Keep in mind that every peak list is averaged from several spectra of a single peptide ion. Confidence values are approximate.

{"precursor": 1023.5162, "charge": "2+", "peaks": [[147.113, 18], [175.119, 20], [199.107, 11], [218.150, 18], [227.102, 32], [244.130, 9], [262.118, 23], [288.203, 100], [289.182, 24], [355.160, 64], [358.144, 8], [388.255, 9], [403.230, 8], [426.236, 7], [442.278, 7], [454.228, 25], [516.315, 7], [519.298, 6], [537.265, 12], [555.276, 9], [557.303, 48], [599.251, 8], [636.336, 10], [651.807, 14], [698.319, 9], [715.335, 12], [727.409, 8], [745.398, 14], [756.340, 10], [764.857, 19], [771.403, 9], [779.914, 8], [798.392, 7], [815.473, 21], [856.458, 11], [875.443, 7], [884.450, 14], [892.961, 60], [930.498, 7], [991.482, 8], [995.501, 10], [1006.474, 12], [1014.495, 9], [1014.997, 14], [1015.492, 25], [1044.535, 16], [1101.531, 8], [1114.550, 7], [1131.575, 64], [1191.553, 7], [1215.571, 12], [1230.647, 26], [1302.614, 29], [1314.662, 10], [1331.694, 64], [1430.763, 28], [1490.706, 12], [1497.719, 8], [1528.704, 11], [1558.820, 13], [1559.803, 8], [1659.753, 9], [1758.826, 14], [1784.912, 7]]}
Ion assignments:
| m/z | ion |
|---|---|
| 288.203 | y2 |
| 355.160 | int. PEQ |
| 1131.575 | y10 |
| 1331.694 | y12 |
| 892.961 | y16^2+ |
| 227.102 | int. PE |
| 1430.763 | y13 |
| 1230.647 | y11 |
| 1015.492 | precursor-NH3^2+ isotope |
| 454.228 | int. PEQV |
| 262.118 | b2 |
| 815.473 | y7 |
| 175.119 | y1 |
| 1044.535 | y9 |
| 1014.997 | precursor-NH3^2+ |
| 1758.826 | b16 |
| 884.450 | y16-NH3^2+ |
| 1558.820 | y14 |
| 715.335 | b6 |
| 199.107 | int. PE-CO |
| 1314.662 | y12-NH3 |
| 698.319 | b6-NH3 |
| 771.403 | y14-NH3^2+ |
| 555.276 | int. PEQVT |
| 599.251 | b5-NH3 |
| 403.230 | y3 |
| 1559.803 | y14 isotope |
| 779.914 | y14^2+ |
| 1784.912 | y16 |
| 930.498 | y8 |
| 1114.550 | y10-NH3 |
| 516.315 | y4 |
Best hit: FNPEQVTVSNDNGKLDIR [near certain, 99%]
PTMs: none
Formula: C87H140N26O31
Theoretical neutral mass: 2045.0178 Da
Cleavages seen: 13 of 17
Protein's organism: Escherichia coli
Order not fixed by the main ion series: F1-N2, P3-E4, N12-K14

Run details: organism=Escherichia coli. Fragmented by HCD.